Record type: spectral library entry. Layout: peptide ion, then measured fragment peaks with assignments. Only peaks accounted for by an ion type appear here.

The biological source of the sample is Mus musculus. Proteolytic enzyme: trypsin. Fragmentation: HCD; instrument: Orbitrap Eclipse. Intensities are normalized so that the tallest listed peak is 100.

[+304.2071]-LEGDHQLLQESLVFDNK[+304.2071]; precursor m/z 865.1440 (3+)
* 110.071/31 [imm. H]
* 305.215/44 [cleaved tag]
* 451.321/26 [y1]
* 492.758/100 [b6(2+)]
* 549.298/85 [b7(2+)]
* 565.360/32 [y2]
* 719.387/48 [b4]
* 768.905/33 [b11-18(2+)]
* 769.404/39 [b11-17(2+)]
* 777.909/35 [b11(2+)]
* 827.456/84 [y4]
* 856.451/56 [b5]
* 926.523/31 [y5]
* 984.496/27 [b6]
ID confidence: 99%

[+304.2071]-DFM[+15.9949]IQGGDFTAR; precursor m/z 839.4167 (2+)
* 175.119/9 [y1]
* 305.215/3 [cleaved tag]
* 330.177/3 [y3-17]
* 420.242/15 [b1]
* 494.273/32 [y4]
* 539.315/16 [a2]
* 567.310/6 [b2]
* 650.347/7 [b3-64]
* 714.346/5 [b3]
* 723.343/7 [y7]
* 763.431/6 [b4-64]
* 807.417/100 [parent-64(2+)]
* 851.401/5 [y8]
* 891.490/5 [b5-64]
* 947.458/4 [y9-17]
* 964.485/7 [y9]
* 1047.522/6 [y10-64]
* 1120.560/7 [b8-64]
* 1194.591/31 [y11-64]
ID confidence: 99%

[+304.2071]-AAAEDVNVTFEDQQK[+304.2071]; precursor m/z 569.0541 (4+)
* 120.081/13 [imm. F]
* 186.124/7 [internal VN-28]
* 214.119/8 [internal VN]
* 221.129/17 [internal TF-28]
* 227.066/7 [internal ED-18]
* 244.093/5 [internal DQ]
* 245.077/6 [internal ED]
* 249.124/11 [internal TF]
* 277.119/6 [internal FE]
* 281.680/4 [y2-17(2+)]
* 305.215/8 [cleaved tag]
* 376.252/15 [b1]
* 447.289/33 [b2]
* 451.320/62 [y1]
* 518.326/37 [b3]
* 562.352/15 [y2-17]
* 579.379/24 [y2]
* 647.369/19 [b4]
* 690.411/12 [y3-17]
* 707.438/5 [y3]
* 762.396/100 [b5]
* 805.438/4 [y4-17]
* 822.465/10 [y4]
* 861.464/16 [b6]
* 951.507/7 [y5]
* 975.507/15 [b7]
ID confidence: 99%

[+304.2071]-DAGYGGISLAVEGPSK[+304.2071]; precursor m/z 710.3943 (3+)
* 136.076/12 [imm. Y]
* 201.123/13 [internal IS]
* 305.214/30 [cleaved tag]
* 318.206/17 [y3(2+)]
* 451.320/53 [y1]
* 538.352/30 [y2]
* 548.300/24 [b3]
* 635.404/70 [y3]
* 692.426/77 [y4]
* 768.385/30 [b5]
* 821.468/26 [y5]
* 825.406/100 [b6]
* 938.490/24 [b7]
* 1007.511/61 [b8-18]
* 1025.521/29 [b8]
* 1209.642/12 [b10]
ID confidence: 99%

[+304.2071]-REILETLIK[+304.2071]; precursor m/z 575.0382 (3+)
* 451.320/100 [y1]
* 473.288/53 [b5(2+)]
* 514.807/18 [b6-18(2+)]
* 523.812/57 [b6(2+)]
* 564.404/69 [y2]
* 573.332/17 [b2-17]
* 580.354/70 [b7(2+)]
* 636.897/29 [b8(2+)]
* 677.488/21 [y3]
* 686.416/35 [b3-17]
* 778.535/24 [y4]
* 799.499/16 [b4-17]
* 945.569/25 [b5]
* 1029.591/13 [b6-17]
* 1046.617/33 [b6]
* 1131.706/38 [a7]
* 1159.701/51 [b7]
* 1244.790/37 [y8-18]
* 1272.785/37 [b8]
ID confidence: 99%